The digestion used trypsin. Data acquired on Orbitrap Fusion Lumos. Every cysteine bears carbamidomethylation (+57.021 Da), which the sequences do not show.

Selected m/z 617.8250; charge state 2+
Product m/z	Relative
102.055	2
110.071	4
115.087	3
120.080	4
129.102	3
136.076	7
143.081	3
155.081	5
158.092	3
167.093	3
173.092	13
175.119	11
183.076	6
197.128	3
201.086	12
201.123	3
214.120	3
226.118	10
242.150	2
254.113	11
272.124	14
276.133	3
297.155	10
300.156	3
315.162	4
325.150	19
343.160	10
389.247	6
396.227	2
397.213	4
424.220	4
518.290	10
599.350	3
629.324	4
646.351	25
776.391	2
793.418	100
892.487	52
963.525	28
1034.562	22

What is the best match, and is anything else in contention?
EAAAVFQETLR
Chance of being right: 0.99

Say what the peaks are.
793.42 y6 | 892.49 y7 | 963.53 y8 | 646.35 y5 | 1034.56 y9 | 325.15 b4-H2O | 272.12 b3 | 173.09 a2 | 201.09 b2 | 175.12 y1 | 254.11 b3-H2O | 518.29 y4 | 343.16 b4 | 389.25 y3 | 183.08 b2-H2O | 629.32 y5-NH3 | 120.08 F immonium | 315.16 y5-NH3++ | 424.22 b5-H2O | 397.21 y6++ | 276.13 FQ internal | 214.12 AAA internal | 143.08 AA internal | 158.09 y1-NH3 | 115.09 AA-CO internal | 242.15 AAV internal | 102.06 a1 | 776.39 y6-NH3

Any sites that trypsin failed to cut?
No, none.

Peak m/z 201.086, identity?
The peak at m/z 201.086 is the ion b2, which here means the first 2 residues (EA), charge 1+.